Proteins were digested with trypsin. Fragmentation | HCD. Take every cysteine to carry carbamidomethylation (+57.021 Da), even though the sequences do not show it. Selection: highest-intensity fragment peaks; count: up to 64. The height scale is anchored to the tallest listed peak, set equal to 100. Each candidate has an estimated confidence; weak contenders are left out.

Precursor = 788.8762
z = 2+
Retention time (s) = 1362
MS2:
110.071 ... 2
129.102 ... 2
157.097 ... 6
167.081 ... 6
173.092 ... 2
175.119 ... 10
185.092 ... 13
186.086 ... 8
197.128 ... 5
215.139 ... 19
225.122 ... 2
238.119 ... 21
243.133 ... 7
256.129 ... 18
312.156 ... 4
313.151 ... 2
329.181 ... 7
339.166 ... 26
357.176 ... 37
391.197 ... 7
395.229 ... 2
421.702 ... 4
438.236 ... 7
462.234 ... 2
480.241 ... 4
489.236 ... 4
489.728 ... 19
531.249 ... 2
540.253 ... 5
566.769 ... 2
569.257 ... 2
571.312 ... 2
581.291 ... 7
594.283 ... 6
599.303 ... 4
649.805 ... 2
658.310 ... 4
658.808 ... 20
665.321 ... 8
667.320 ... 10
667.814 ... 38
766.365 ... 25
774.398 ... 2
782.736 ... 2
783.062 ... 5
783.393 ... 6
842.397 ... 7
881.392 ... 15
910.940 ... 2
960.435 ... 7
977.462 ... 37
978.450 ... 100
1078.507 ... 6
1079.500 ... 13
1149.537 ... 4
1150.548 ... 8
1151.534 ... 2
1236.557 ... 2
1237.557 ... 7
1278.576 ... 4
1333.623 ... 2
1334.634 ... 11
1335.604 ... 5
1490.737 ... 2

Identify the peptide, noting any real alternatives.
ELPSATPN[+0.9840]TAGSSSTR
Chance of being right: 99%

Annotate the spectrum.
{"157.10": "int(PS-28)", "167.08": "int(PS-18)", "173.09": "int(AT)", "175.12": "y1", "185.09": "int(PS)", "215.14": "a2", "225.12": "b2-18", "238.12": "int(PSA-18)", "243.13": "b2", "256.13": "int(PSA)", "357.18": "int(PSAT)", "480.24": "b5-18", "489.73": "y10^2+", "531.25": "y11-18^2+", "540.25": "y11^2+", "566.77": "y12-18^2+", "569.26": "int(PSATPN[+0.9840])", "571.31": "a6", "581.29": "b6-18", "594.28": "y6", "599.30": "b6", "658.81": "y14-18^2+", "665.32": "y7", "667.81": "y14^2+", "766.37": "y8", "881.39": "y9", "960.44": "y10-18", "978.45": "y10", "1079.50": "y11", "1150.55": "y12", "1237.56": "y13", "1334.63": "y14"}

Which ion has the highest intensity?
m/z 978.450 is y10: the last 10 residues (PNTAGSSSTR), charge 1+.

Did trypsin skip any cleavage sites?
No site was missed.

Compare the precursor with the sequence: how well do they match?
A theoretical m/z of 788.8761 puts the error at +0.1 ppm.